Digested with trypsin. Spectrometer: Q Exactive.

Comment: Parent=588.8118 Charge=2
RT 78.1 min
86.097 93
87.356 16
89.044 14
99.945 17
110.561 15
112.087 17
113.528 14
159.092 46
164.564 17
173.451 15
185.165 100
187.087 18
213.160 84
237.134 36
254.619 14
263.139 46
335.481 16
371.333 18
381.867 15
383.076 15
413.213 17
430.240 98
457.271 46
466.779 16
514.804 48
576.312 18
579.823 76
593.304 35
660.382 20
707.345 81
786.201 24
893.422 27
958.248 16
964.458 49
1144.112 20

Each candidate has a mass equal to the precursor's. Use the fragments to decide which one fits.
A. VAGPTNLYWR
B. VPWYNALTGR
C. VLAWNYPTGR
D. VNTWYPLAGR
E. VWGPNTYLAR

Option C: VLAWNYPTGR.

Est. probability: 99%
Peaks accounted for:
a2	185.165
y4	430.240
L/I immonium	86.097
b2	213.160
y6	707.345
y8	964.458
W immonium	159.092
y5	593.304
y7	893.422
R-17 immonium	112.087
y4-17	413.213